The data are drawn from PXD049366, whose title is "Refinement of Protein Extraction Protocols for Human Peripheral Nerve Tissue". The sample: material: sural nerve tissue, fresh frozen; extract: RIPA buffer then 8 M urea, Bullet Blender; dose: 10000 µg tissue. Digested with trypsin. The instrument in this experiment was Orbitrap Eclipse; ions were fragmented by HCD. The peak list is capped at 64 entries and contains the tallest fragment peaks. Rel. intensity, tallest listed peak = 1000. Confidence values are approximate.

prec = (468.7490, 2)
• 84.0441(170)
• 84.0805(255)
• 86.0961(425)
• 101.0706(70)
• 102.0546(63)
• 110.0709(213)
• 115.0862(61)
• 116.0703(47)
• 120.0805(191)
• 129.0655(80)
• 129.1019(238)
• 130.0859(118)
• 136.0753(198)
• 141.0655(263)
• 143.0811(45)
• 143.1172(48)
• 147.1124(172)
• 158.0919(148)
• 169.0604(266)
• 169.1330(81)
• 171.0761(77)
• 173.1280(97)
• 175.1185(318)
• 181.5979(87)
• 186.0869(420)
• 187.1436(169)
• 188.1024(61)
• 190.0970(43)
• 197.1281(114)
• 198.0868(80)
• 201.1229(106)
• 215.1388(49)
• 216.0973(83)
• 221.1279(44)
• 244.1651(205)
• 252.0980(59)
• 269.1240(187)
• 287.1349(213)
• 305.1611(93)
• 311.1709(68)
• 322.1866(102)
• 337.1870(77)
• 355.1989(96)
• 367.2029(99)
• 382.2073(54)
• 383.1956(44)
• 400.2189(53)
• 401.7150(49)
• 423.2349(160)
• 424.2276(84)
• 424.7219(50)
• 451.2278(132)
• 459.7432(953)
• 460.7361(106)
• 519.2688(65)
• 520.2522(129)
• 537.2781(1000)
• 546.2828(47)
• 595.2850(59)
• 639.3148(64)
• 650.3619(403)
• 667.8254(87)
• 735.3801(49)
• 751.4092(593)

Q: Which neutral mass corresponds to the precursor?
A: 935.483 Da, where the mass equals 2 times (m/z − 1.00728).

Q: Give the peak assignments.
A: 86.0961 [imm L/I], 120.0805 [imm F], 158.0919 [a2], 169.0604 [b2-NH3], 175.1185 [y1], 186.0869 [b2], 187.1436 [int. TI-CO], 188.1024 [int. NT-CO], 197.1281 [int. TI-H2O], 198.0868 [int. NT-H2O], 215.1388 [int. TI], 216.0973 [int. NT], 269.1240 [b3-H2O], 287.1349 [b3], 305.1611 [y2-NH3], 322.1866 [y2], 367.2029 [y6-H2O 2+], 382.2073 [b4-H2O], 383.1956 [b4-NH3], 400.2189 [b4], 423.2349 [y3], 424.2276 [y7-H2O 2+], 459.7432 [parent-H2O 2+], 519.2688 [y4-H2O], 520.2522 [y4-NH3], 537.2781 [y4], 650.3619 [y5], 751.4092 [y6]

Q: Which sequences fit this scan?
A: ANTINTFR (99%)